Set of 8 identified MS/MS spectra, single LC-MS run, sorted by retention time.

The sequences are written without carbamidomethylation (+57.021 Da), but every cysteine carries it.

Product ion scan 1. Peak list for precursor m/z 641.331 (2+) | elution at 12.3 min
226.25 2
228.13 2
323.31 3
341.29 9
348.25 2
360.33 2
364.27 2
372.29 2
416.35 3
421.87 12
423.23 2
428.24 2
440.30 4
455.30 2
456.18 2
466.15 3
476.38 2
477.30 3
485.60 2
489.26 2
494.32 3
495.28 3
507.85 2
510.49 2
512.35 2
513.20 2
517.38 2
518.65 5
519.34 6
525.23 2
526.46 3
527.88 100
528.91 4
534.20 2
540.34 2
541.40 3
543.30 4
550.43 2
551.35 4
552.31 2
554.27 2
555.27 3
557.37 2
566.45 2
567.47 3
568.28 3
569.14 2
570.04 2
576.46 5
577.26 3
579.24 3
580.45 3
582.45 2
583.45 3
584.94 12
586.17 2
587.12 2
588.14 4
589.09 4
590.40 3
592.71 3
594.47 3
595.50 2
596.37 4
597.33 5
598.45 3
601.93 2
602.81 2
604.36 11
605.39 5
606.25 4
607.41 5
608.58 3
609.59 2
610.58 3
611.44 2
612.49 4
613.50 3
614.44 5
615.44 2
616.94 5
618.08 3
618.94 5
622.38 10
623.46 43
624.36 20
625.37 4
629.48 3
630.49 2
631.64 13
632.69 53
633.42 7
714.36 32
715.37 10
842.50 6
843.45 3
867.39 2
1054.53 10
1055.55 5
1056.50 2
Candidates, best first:
* INPDKPQENAR [99%]
Explained peaks: 360.33 (y(3)), 421.87 (y(7)++), 423.23 (b(4)-NH3), 440.30 (b(4)), 527.88 (y(9)++), 551.35 (b(5)-NH3), 552.31 (b(5)-NH3 iso1), 568.28 (b(5)), 584.94 (y(10)++), 632.69 (precursor-H2O++), 714.36 (y(6)), 715.37 (y(6) iso1), 842.50 (y(7)), 843.45 (y(7) iso1), 1054.53 (y(9)), 1055.55 (y(9) iso1)

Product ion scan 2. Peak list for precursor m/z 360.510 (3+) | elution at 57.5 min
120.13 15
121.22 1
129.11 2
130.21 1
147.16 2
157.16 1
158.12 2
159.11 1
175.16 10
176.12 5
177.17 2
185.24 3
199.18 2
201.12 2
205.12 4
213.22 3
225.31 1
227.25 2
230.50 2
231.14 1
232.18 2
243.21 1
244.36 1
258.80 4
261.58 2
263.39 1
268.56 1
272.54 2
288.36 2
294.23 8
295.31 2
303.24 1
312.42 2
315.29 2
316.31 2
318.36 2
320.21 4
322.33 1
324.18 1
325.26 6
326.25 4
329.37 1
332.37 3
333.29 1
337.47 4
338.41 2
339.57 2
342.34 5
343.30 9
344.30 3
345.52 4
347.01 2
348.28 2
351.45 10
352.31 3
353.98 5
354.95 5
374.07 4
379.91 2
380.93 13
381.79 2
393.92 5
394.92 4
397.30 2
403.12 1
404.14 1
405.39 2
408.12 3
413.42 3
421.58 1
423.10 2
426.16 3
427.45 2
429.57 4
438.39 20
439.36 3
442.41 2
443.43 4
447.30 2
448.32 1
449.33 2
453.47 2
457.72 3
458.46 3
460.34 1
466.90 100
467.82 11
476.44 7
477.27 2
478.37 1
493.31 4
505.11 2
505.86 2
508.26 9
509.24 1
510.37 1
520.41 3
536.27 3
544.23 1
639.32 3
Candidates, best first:
* FGDSHLEFK [99%]
Explained peaks: 120.13 (imm F), 205.12 (b(2)), 294.23 (y(2)), 380.93 (y(6)++), 438.39 (y(7)++), 466.90 (y(8)++), 536.27 (y(4))

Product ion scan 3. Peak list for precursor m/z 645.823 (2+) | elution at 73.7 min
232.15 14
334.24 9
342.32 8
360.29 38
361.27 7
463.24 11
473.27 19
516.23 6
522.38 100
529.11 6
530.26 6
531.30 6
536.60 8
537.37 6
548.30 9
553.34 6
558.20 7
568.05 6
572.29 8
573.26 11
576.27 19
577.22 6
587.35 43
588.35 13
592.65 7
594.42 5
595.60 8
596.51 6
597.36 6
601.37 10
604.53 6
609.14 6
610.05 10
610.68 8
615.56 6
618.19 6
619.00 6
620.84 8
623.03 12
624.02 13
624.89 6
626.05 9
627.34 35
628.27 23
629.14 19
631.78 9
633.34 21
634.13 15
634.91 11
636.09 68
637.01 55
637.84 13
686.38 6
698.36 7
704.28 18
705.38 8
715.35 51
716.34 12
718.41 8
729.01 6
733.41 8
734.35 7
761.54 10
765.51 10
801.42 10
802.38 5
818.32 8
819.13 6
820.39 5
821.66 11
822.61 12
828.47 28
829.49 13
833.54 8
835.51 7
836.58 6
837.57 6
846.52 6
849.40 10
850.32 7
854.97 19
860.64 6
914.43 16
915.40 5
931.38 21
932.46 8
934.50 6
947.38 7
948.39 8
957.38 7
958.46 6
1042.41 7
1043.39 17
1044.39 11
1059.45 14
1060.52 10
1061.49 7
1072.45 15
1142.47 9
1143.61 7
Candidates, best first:
* FADELQNIQGR [99%]
Explained peaks: 232.15 (y(2)), 334.24 (b(3)), 360.29 (y(3)), 361.27 (y(3) iso1), 463.24 (b(4)), 473.27 (y(4)), 548.30 (a(5)), 558.20 (b(5)-H2O), 572.29 (y(10)++), 576.27 (b(5)), 577.22 (b(5) iso1), 587.35 (y(5)), 588.35 (y(5) iso1), 686.38 (b(6)-H2O), 698.36 (y(6)-NH3), 704.28 (b(6)), 705.38 (b(6) iso1), 715.35 (y(6)), 716.34 (y(6) iso1), 801.42 (b(7)-NH3), 802.38 (b(7)-NH3 iso1), 818.32 (b(7)), 828.47 (y(7)), 829.49 (y(7) iso1), 914.43 (b(8)-NH3), 915.40 (b(8)-NH3 iso1), 931.38 (b(8)), 932.46 (b(8) iso1), 1042.41 (b(9)-NH3), 1059.45 (b(9)), 1060.52 (b(9) iso1), 1072.45 (y(9))

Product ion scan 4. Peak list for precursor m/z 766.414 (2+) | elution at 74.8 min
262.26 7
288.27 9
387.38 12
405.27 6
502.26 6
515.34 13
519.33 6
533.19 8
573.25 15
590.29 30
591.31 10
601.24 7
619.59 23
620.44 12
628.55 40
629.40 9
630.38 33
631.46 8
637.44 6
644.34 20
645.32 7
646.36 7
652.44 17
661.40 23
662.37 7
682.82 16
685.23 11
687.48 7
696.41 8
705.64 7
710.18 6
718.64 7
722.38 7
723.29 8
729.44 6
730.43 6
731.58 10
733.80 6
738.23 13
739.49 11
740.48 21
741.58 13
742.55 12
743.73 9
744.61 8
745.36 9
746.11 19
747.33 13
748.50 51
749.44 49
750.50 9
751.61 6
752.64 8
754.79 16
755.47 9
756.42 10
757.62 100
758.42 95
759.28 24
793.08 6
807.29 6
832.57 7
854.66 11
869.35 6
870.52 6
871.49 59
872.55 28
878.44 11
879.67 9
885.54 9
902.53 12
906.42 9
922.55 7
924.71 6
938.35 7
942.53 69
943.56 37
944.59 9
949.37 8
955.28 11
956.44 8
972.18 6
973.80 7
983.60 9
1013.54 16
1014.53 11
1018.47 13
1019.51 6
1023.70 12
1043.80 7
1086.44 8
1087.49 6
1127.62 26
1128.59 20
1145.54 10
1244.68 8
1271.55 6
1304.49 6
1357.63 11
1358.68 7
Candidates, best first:
* YLQNAAIQDQVLR [99%]
Explained peaks: 288.27 (y(2)), 387.38 (y(3)), 405.27 (b(3)), 502.26 (b(4)-NH3), 515.34 (y(4)), 519.33 (b(4)), 573.25 (b(5)-NH3), 590.29 (b(5)), 591.31 (b(5) iso1), 628.55 (y(11)++), 630.38 (y(5)), 631.46 (y(5) iso1), 644.34 (b(6)-NH3), 645.32 (b(6)-NH3 iso1), 661.40 (b(6)), 662.37 (b(6) iso1), 756.42 (b(7)-H2O), 757.62 (precursor-H2O++), 758.42 (y(6)), 759.28 (y(6) iso1), 871.49 (y(7)), 872.55 (y(7) iso1), 885.54 (b(8)-NH3), 902.53 (b(8)), 942.53 (y(8)), 943.56 (y(8) iso1), 1013.54 (y(9)), 1014.53 (y(9) iso1), 1127.62 (y(10)), 1128.59 (y(10) iso1), 1145.54 (b(10)), 1244.68 (b(11)), 1357.63 (b(12)), 1358.68 (b(12) iso1)

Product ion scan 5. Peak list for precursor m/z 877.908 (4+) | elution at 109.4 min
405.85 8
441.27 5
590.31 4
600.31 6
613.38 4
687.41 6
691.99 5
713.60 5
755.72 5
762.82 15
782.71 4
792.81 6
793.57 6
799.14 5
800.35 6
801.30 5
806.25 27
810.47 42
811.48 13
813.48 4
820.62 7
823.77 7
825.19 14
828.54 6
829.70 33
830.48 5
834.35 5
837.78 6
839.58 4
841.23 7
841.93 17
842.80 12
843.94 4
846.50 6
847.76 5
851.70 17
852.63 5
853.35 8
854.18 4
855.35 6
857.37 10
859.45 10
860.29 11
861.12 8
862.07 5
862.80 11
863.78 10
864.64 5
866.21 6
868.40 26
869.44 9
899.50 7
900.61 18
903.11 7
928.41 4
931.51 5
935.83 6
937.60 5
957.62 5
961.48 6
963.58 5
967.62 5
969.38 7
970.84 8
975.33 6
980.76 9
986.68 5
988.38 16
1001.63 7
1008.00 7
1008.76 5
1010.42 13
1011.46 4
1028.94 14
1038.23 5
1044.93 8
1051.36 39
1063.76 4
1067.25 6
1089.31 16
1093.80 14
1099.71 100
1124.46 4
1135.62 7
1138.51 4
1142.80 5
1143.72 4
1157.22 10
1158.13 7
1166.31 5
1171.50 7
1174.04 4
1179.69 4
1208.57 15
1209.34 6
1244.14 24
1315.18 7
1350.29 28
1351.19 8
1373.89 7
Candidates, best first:
* LVPDPDAEKPKDWDEEM[Oxidation]DGEWEAPLIENPK [98%]
Explained peaks: 600.31 (y(5)), 810.47 (y(7)), 811.48 (y(7) iso1), 859.45 (b(15)-H2O++), 868.40 (b(15)++), 900.61 (b(23)+++), 1010.42 (y(9)), 1011.46 (y(9) iso1), 1028.94 (y(26)+++), 1051.36 (b(27)+++), 1089.31 (b(28)+++), 1099.71 (y(28)+++), 1157.22 (b(20)++), 1350.29 (b(23)++)

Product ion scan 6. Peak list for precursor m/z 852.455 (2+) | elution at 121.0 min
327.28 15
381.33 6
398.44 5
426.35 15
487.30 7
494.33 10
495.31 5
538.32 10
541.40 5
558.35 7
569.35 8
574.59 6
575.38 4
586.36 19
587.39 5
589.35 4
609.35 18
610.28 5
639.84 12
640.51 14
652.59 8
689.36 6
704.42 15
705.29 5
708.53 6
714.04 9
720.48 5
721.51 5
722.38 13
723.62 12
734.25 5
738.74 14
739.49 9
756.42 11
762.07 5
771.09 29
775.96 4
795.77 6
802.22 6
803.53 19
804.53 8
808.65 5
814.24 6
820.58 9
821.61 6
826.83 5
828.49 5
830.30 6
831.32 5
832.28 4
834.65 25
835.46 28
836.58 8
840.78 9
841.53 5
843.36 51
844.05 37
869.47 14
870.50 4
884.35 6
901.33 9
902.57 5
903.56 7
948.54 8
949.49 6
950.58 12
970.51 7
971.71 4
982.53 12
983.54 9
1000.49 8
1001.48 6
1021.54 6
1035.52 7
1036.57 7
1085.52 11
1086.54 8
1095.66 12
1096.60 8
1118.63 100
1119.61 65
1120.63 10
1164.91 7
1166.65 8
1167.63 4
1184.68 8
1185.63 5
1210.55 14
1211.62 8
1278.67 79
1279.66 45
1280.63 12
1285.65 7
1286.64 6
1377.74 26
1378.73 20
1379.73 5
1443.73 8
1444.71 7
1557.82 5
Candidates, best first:
* LNVVCPAFVDTDLIK [99%]
Explained peaks: 327.28 (b(3)), 426.35 (b(4)), 558.35 (a(5)), 569.35 (b(5)-NH3), 586.36 (b(5)), 587.39 (b(5) iso1), 589.35 (y(5)), 639.84 (y(11)++), 689.36 (y(12)++), 704.42 (y(6)), 705.29 (y(6) iso1), 803.53 (y(7)), 804.53 (y(7) iso1), 843.36 (precursor-H2O++), 950.58 (y(8)), 982.53 (b(9)-H2O), 1000.49 (b(9)), 1001.48 (b(9) iso1), 1021.54 (y(9)), 1118.63 (y(10)), 1119.61 (y(10) iso1), 1278.67 (y(11)), 1279.66 (y(11) iso1), 1377.74 (y(12)), 1378.73 (y(12) iso1), 1444.71 (b(13)), 1557.82 (b(14))

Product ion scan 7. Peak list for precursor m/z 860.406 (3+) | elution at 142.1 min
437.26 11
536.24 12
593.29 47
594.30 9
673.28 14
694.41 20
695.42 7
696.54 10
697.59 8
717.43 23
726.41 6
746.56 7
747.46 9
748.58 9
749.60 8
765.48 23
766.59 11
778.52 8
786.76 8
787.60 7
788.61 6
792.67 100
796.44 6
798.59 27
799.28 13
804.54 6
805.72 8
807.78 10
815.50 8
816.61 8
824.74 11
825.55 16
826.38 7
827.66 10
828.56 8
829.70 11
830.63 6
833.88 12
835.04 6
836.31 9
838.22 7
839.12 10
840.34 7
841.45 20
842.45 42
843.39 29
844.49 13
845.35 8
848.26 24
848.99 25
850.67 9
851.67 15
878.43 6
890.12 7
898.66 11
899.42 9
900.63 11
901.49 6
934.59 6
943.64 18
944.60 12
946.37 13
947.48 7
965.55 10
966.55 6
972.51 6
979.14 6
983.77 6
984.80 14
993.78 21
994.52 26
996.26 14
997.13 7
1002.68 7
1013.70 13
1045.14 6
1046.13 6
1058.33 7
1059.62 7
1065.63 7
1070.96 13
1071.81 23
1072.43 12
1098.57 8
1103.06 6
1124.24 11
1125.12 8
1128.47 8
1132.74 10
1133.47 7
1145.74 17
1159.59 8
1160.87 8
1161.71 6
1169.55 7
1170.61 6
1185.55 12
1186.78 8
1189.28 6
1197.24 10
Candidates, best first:
* SVPGTDSSQPGAYFGYSLATGVFDR [99%]
Explained peaks: 437.26 (y(3)), 536.24 (y(4)), 593.29 (y(5)), 594.30 (y(5) iso1), 694.41 (y(6)), 695.42 (y(6) iso1), 747.46 (y(7)-H2O), 765.48 (y(7)), 766.59 (y(7) iso1), 841.45 (b(9)-H2O), 842.45 (b(17)-H2O++ or b(9)-NH3), 851.67 (b(17)++), 878.43 (y(8)), 943.64 (b(19)++), 965.55 (y(9)), 966.55 (y(9) iso1), 1013.70 (b(11) or b(21)-H2O++), 1145.74 (b(23)++), 1185.55 (y(11)), 1197.24 (y(23)++)

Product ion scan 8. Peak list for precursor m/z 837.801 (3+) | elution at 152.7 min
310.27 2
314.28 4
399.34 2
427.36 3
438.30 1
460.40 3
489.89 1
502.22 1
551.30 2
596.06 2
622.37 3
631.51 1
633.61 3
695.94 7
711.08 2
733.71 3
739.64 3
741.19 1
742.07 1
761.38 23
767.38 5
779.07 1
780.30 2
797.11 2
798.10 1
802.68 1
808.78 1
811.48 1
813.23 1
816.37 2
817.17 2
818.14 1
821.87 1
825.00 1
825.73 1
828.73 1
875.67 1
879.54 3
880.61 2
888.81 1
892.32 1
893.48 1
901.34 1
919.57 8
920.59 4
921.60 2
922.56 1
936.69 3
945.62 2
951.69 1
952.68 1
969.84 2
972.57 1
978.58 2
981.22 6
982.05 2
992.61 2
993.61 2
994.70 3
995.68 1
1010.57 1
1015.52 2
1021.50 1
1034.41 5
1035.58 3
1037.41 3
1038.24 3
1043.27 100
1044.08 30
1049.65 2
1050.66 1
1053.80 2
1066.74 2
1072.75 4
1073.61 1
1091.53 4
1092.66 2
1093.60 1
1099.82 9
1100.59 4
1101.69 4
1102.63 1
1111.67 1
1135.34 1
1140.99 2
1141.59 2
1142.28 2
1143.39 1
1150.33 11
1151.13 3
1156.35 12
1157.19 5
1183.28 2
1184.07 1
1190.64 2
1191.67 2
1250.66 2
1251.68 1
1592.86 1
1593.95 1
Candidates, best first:
* IVPGDVLNLAVVADTDPSLALQYK [90%]
Explained peaks: 460.40 (y(8)++), 551.30 (y(4)), 711.08 (y(13)++), 739.64 (b(15)++), 919.57 (y(8)), 920.59 (y(8) iso1), 981.22 (b(20)++), 1034.41 (y(9)), 1035.58 (y(9) iso1), 1037.41 (b(21)++), 1091.53 (b(11)), 1092.66 (b(11) iso1), 1150.33 (y(22)++), 1183.28 (b(23)++), 1190.64 (b(12)), 1191.67 (b(12) iso1), 1250.66 (y(11)), 1251.68 (y(11) iso1)

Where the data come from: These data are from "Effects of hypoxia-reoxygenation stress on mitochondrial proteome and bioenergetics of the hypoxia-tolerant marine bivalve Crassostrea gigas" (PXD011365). This sample is of Magallana gigas origin. Peptides were produced with trypsin as the protease. Which fragmentation method? CID. Low-resolution MS/MS; allow 0.5 m/z on fragment masses.